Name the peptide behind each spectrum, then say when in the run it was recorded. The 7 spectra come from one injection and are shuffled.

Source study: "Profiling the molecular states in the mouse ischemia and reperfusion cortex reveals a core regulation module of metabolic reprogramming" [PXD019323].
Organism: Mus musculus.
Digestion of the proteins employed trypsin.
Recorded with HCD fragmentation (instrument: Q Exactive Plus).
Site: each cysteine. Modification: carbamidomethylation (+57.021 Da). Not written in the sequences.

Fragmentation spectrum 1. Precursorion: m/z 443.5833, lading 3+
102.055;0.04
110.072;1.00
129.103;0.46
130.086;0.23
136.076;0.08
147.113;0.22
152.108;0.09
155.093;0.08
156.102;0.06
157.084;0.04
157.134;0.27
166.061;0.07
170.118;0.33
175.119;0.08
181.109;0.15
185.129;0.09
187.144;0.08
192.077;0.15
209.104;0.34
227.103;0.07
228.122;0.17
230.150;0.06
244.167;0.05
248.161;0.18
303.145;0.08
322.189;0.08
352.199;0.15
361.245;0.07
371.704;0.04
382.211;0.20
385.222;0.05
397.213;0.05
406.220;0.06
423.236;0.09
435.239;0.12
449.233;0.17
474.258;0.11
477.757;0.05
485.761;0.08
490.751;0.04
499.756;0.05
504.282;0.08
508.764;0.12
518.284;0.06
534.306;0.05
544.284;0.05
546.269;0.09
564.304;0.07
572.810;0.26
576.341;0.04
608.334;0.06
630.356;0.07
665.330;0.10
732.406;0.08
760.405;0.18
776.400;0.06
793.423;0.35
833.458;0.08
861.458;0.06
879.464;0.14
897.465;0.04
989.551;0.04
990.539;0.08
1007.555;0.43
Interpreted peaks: 147.113 [y1 +K]; 248.161 [y2 +T]; 474.258 [y4 +PE]; 630.356 [y5 +R]; 793.423 [y6 +Y]; 397.213 [y6^2]; 1007.555 [y7 +K[hydroxyisobutyryl]]; 504.282 [y7^2]; 572.810 [y8^2 +H]; 382.211 [y8^3]; 608.334 [y9^2 +A]; 185.129 [b2 +LA]; 322.189 [b3 +H]; 129.103 [y1-H2O]; 130.086 [y1-NH3]; 230.150 [y2-H2O]; 776.400 [y6-NH3]; 989.551 [y7-H2O]; 157.134 [a2]; 181.109 [internal-AH-CO]; 209.104 [internal-AH]; 227.103 [internal-PE]; 352.199 [internal-HK[hydroxyisobutyryl]]; 423.236 [internal-AHK[hydroxyisobutyryl]]; 534.306 [internal-K[hydroxyisobutyryl]YR]; 546.269 [internal-YRPE]; 102.055 [imm. E]; 110.072 [imm. H]; 136.076 [imm. Y]
Candidate: LAHK[hydroxyisobutyryl]YRPETK
Certainty: strong
RT: 6.7 min

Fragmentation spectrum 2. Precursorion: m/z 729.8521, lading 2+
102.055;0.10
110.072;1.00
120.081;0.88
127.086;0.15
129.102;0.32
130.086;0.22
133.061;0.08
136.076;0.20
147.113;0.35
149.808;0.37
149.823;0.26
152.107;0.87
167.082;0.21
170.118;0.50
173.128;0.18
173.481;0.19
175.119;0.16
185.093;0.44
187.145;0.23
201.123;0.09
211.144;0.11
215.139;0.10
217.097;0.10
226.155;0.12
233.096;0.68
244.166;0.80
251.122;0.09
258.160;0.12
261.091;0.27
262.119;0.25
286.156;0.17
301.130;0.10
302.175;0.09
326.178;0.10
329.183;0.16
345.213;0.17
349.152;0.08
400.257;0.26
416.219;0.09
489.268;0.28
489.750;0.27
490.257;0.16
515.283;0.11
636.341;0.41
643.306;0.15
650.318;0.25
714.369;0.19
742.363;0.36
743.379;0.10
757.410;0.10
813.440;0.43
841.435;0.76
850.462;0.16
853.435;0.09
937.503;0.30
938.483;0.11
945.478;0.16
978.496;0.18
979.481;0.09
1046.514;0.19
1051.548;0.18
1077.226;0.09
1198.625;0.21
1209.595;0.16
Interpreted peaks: 147.113 [y1 +K]; 244.166 [y2 +P]; 345.213 [y3 +T]; 489.268 [y5 +GS]; 636.341 [y6 +F]; 850.462 [y7 +K[hydroxyisobutyryl]]; 937.503 [y8 +S]; 1051.548 [y9 +N]; 1198.625 [y10 +F]; 261.091 [b2 +EM]; 129.102 [y1-H2O]; 130.086 [y1-NH3]; 226.155 [y2-H2O]; 102.055 [a1]; 233.096 [a2]; 349.152 [internal-FNS]; 416.219 [internal-NSK[hydroxyisobutyryl]]; 120.081 [imm. F]
Candidate: EMFNSK[hydroxyisobutyryl]FGSTPK
Certainty: strong
RT: 25.7 min

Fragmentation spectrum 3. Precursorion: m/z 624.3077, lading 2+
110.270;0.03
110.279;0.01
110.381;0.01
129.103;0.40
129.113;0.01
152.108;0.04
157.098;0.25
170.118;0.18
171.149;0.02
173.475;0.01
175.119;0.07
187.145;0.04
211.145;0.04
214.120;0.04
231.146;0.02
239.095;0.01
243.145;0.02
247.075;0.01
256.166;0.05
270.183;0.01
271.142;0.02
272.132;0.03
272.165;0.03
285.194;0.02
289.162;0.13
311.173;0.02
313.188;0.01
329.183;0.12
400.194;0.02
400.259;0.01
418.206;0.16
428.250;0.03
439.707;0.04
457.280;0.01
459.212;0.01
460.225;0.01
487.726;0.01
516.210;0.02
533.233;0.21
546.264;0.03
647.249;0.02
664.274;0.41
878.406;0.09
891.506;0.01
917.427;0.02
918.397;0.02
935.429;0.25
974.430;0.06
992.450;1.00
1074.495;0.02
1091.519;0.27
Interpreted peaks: 175.119 [y1 +R]; 289.162 [y2 +N]; 418.206 [y3 +E]; 533.233 [y4 +D]; 664.274 [y5 +M]; 878.406 [y6 +K[hydroxyisobutyryl]]; 439.707 [y6^2]; 935.429 [y7 +G]; 992.450 [y8 +G]; 1091.519 [y9 +V]; 546.264 [y9^2]; 157.098 [b2 +GV]; 256.166 [b3 +V]; 313.188 [b4 +G]; 400.194 [y3-H2O]; 516.210 [y4-NH3]; 647.249 [y5-NH3]; 918.397 [y7-NH3]; 459.212 [y7-H2O^2]; 974.430 [y8-H2O]; 487.726 [y8-H2O^2]; 1074.495 [y9-NH3]; 129.103 [a2]; 285.194 [a4]; 214.120 [internal-VGG]; 247.075 [internal-MD]; 329.183 [internal-GGK[hydroxyisobutyryl]]; 428.250 [internal-VGGK[hydroxyisobutyryl]]; 460.225 [internal-GGK[hydroxyisobutyryl]M]; 129.113 [imm. R]
Candidate: GVVGGK[hydroxyisobutyryl]MDENR
Certainty: strong
RT: 12.9 min

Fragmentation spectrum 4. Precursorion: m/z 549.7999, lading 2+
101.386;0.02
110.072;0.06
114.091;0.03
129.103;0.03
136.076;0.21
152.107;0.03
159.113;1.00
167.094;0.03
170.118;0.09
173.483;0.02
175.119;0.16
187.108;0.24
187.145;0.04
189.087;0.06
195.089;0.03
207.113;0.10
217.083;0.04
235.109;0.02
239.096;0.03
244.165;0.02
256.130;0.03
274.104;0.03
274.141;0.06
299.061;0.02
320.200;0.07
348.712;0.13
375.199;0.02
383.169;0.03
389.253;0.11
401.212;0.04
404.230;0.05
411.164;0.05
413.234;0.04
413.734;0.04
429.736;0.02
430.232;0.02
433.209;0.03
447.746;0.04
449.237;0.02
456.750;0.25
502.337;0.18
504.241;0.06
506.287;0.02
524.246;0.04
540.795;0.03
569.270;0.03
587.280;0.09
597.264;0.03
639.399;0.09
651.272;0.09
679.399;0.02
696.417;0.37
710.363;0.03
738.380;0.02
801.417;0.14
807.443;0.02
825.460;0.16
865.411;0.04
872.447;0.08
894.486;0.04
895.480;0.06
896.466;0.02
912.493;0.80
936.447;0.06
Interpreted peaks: 175.119 [y1 +R]; 389.253 [y2 +K[hydroxyisobutyryl]]; 502.337 [y3 +L]; 639.399 [y4 +H]; 320.200 [y4^2]; 696.417 [y5 +G]; 348.712 [y5^2]; 825.460 [y6 +E]; 413.234 [y6^2]; 912.493 [y7 +S]; 456.750 [y7^2]; 506.287 [y8^2 +V]; 187.108 [b2 +SV]; 274.141 [b3 +S]; 597.264 [b6 +EGH]; 807.443 [y6-H2O]; 404.230 [y6-H2O^2]; 894.486 [y7-H2O]; 447.746 [y7-H2O^2]; 256.130 [b3-H2O]; 159.113 [a2]; 569.270 [a6]; 540.795 [precursor-H2O^2]; 167.094 [internal-GH-CO]; 189.087 [internal-SE-CO]; 195.089 [internal-GH]; 217.083 [internal-SE]; 274.104 [internal-SEG]; 411.164 [internal-SEGH]; 110.072 [imm. H]; 413.734 [y6^2+i]
Candidate: SVSEGHLK[hydroxyisobutyryl]R
Certainty: strong
RT: 7.5 min

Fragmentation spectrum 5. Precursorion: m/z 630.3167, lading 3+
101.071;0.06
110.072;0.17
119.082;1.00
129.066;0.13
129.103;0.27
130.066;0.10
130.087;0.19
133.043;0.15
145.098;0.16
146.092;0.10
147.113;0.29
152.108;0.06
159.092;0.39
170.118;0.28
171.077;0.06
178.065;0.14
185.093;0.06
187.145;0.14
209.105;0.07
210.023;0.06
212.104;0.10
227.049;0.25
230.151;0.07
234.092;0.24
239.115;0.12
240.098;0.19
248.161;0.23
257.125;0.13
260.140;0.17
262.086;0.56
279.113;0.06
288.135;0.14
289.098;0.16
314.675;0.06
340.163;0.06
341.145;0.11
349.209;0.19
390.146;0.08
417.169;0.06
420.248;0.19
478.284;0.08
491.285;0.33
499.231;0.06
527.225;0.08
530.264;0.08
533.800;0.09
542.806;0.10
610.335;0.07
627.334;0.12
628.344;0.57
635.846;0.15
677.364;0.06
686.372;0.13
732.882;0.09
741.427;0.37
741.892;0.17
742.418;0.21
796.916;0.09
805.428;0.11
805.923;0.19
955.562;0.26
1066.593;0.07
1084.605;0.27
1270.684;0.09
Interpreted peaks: 147.113 [y1 +K]; 248.161 [y2 +T]; 349.209 [y3 +T]; 420.248 [y4 +A]; 491.285 [y5 +A]; 628.344 [y6 +H]; 314.675 [y6^2]; 741.427 [y7 +L]; 955.562 [y8 +K[hydroxyisobutyryl]]; 478.284 [y8^2]; 1084.605 [y9 +E]; 542.806 [y9^2]; 1270.684 [y10 +W]; 635.846 [y10^2]; 686.372 [y11^2 +T]; 262.086 [b2 +TC]; 390.146 [b3 +Q]; 129.103 [y1-H2O]; 130.087 [y1-NH3]; 230.151 [y2-H2O]; 610.335 [y6-H2O]; 1066.593 [y9-H2O]; 533.800 [y9-H2O^2]; 627.334 [y10-NH3^2]; 677.364 [y11-H2O^2]; 741.892 [y12-NH3^2]; 805.428 [y13-H2O^2]; 805.923 [y13-NH3^2]; 234.092 [a2]; 209.105 [internal-HA]; 257.125 [internal-QQ]; 260.140 [internal-TW-CO]; 288.135 [internal-TW]; 289.098 [internal-CQ]; 530.264 [internal-WEK[hydroxyisobutyryl]]; 101.071 [imm. Q]; 110.072 [imm. H]; 133.043 [imm. C(cam)]; 159.092 [imm. W]
Candidate: TCQQTWEK[hydroxyisobutyryl]LHAATTK
Certainty: strong
RT: 21.7 min

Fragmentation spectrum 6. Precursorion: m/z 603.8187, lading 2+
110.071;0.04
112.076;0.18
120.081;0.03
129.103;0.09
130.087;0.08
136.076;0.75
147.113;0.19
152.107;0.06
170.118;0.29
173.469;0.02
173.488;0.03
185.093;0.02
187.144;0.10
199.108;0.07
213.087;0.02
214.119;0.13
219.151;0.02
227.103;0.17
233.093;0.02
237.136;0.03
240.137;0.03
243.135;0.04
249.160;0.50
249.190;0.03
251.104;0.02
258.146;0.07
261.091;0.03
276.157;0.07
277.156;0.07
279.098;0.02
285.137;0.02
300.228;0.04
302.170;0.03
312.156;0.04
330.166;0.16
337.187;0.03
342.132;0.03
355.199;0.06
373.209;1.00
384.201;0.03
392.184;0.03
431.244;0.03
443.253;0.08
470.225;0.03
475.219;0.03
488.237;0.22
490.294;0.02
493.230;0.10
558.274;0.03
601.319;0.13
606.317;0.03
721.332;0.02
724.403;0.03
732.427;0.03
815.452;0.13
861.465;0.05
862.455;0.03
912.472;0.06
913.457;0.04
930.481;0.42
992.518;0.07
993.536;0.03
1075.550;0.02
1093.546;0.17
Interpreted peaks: 147.113 [y1 +K]; 276.157 [y2 +E]; 373.209 [y3 +P]; 488.237 [y4 +D]; 601.319 [y5 +I]; 815.452 [y6 +K[hydroxyisobutyryl]]; 930.481 [y7 +D]; 1093.546 [y8 +Y]; 277.156 [b2 +LY]; 392.184 [b3 +D]; 606.317 [b4 +K[hydroxyisobutyryl]]; 129.103 [y1-H2O]; 130.087 [y1-NH3]; 258.146 [y2-H2O]; 355.199 [y3-H2O]; 470.225 [y4-H2O]; 912.472 [y7-H2O]; 249.160 [a2]; 185.093 [internal-DP-CO]; 199.108 [internal-PE-CO]; 213.087 [internal-DP]; 227.103 [internal-PE]; 251.104 [internal-YD-CO]; 279.098 [internal-YD]; 302.170 [internal-DK[hydroxyisobutyryl]-CO]; 330.166 [internal-DK[hydroxyisobutyryl]]; 342.132 [internal-DPE]; 443.253 [internal-DK[hydroxyisobutyryl]I]; 493.230 [internal-YDK[hydroxyisobutyryl]]; 136.076 [imm. Y]
Candidate: LYDK[hydroxyisobutyryl]IDPEK
Certainty: strong
RT: 20.4 min

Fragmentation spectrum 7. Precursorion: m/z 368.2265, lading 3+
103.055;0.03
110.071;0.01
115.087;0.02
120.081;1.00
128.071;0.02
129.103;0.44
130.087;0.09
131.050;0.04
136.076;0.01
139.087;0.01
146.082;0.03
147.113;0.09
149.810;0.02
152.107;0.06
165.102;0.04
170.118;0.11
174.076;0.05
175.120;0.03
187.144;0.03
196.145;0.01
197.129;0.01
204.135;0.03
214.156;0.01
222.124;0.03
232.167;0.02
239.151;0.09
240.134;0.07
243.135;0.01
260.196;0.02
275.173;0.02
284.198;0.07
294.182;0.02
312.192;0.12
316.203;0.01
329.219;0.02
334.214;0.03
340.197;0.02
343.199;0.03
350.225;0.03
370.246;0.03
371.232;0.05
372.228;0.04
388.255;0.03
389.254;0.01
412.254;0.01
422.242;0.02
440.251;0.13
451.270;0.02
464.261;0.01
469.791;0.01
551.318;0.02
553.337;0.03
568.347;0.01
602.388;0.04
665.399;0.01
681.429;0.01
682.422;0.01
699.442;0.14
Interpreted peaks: 147.113 [y1 +K]; 260.196 [y2 +L]; 388.255 [y3 +Q]; 602.388 [y4 +K[hydroxyisobutyryl]]; 699.442 [y5 +P]; 350.225 [y5^2]; 422.242 [b6^2]; 129.103 [y1-H2O]; 130.087 [y1-NH3]; 370.246 [y3-H2O]; 371.232 [y3-NH3]; 682.422 [y5-NH3]; 469.791 [y7-NH3^2]; 284.198 [internal-PK[hydroxyisobutyryl]-CO]; 312.192 [internal-PK[hydroxyisobutyryl]]; 343.199 [internal-K[hydroxyisobutyryl]Q]; 440.251 [internal-PK[hydroxyisobutyryl]Q]; 553.337 [internal-PK[hydroxyisobutyryl]QL]; 568.347 [internal-QKPK[hydroxyisobutyryl]]; 120.081 [imm. F]
Candidate: FQKPK[hydroxyisobutyryl]QLK
Certainty: strong
RT: 10.5 min